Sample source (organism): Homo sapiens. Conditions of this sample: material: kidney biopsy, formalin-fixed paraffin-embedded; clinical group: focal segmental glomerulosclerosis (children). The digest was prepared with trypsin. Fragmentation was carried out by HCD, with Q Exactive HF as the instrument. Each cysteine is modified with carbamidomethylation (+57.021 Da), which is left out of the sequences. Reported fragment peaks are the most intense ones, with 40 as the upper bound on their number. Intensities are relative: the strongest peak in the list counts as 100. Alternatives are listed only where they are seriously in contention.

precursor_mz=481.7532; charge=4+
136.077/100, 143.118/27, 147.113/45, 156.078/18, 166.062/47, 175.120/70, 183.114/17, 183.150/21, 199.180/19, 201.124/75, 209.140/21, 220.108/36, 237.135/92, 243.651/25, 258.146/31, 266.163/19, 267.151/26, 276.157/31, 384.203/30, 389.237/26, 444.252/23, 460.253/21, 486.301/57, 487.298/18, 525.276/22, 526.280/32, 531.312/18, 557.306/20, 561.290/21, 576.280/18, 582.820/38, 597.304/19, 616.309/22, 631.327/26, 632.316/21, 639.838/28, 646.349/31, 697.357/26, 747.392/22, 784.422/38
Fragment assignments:
| m/z | ion |
|---|---|
| 147.113 | y1 |
| 276.157 | y2 |
| 389.237 | y3 |
| 486.301 | y4 |
| 243.651 | y4^2 |
| 784.422 | y7 |
| 697.357 | y12^2 |
| 237.135 | b2 |
| 384.203 | b3 |
| 632.316 | b5 |
| 258.146 | y2-H2O |
| 209.140 | a2 |
Sequence: VHFFTQDHKPSNPLEK
Confidence: 99%
Mods: none; Formula: C88H130N24O25; Theoretical neutral mass: 1922.9639 Da; Explained intensity: 34%; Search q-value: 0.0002; Protein's organism: Homo sapiens